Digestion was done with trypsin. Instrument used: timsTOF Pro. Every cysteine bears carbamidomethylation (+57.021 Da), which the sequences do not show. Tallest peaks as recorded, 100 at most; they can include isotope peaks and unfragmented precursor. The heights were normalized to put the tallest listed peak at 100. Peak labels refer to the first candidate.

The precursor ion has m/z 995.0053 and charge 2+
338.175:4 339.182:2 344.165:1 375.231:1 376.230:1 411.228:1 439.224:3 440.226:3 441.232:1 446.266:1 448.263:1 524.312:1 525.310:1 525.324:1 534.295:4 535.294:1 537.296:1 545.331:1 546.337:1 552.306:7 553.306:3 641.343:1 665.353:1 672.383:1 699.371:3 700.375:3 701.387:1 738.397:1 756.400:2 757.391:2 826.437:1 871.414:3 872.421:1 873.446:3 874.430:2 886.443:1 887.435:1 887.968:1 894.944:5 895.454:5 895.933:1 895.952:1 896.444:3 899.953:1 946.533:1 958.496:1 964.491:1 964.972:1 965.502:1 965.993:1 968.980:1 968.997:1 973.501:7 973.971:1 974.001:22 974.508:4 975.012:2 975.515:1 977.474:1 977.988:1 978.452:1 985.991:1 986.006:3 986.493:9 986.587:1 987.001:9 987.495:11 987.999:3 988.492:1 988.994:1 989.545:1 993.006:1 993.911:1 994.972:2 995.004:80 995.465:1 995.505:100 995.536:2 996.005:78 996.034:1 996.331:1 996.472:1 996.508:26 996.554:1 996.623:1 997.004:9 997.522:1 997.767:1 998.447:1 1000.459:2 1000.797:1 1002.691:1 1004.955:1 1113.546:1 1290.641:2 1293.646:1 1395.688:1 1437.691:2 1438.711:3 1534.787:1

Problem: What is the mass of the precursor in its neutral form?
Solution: First m/z − 1.00728, then × 2: 1987.996 Da.

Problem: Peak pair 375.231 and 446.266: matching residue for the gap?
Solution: Gap: 71.035 | Match: alanine (A) | Residue mass: 71.037

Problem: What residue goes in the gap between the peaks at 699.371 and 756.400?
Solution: Delta = 57.029; match: glycine (G) (residue mass 57.021).

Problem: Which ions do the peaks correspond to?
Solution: 995.51: parent++ isotope, 995.00: parent++, 996.01: parent++ 2nd isotope, 987.50: parent-NH3++ 2nd isotope, 987.00: parent-NH3++ isotope, 986.49: parent-NH3++, 552.31: b5, 894.94: y15++, 895.45: y15++ isotope, 534.30: b5-H2O, 338.18: b3, 699.37: b6, 988.00: parent-NH3++ 3rd isotope, 439.22: b4, 986.01: parent-H2O++, 553.31: b5 isotope, 871.41: b8, 1437.69: y12, 1290.64: y11, 756.40: b7, 1000.46: b9, 375.23: y3, 886.44: y15-NH3++, 1113.55: b10, 411.23: a4, 895.95: y15++ 2nd isotope, 545.33: y5, 738.40: b7-H2O, 524.31: a5, 535.29: b5-H2O isotope, 989.55: y8, 872.42: b8 isotope, 826.44: y14++, 446.27: y4

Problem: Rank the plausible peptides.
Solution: SLHTLFGDELCK(carb)VASLR, probability 90%